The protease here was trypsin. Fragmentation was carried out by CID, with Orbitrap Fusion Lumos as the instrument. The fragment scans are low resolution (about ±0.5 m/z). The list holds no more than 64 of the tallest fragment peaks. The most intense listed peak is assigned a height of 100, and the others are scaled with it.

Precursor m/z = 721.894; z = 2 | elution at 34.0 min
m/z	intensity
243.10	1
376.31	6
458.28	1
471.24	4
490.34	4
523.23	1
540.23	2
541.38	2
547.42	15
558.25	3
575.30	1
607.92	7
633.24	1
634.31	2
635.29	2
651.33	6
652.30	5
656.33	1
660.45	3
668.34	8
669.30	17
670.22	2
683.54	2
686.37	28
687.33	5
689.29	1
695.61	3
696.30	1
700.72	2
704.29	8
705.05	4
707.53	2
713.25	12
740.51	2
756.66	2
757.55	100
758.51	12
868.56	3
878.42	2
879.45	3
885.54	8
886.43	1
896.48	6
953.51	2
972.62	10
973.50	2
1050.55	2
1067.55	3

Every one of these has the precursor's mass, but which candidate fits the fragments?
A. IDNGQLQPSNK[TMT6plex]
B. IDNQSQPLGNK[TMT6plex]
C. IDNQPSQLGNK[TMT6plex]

B, which is IDNQSQPLGNK[TMT6plex].

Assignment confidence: 0.99
Peaks accounted for: 376.31 [y1], 471.24 [b4], 490.34 [y2], 541.38 [b5-NH3], 547.42 [y3], 558.25 [b5], 607.92 [y9(2+)], 660.45 [y4], 668.34 [b6-H2O], 669.30 [b6-NH3], 670.22 [b6-NH3 M+1], 686.37 [b6], 687.33 [b6 M+1], 713.25 [p-H2O(2+)], 757.55 [y5], 758.51 [y5 M+1], 879.45 [b8-NH3], 885.54 [y6], 886.43 [y6 M+1], 896.48 [b8], 953.51 [b9], 972.62 [y7], 973.50 [y7 M+1], 1067.55 [b10]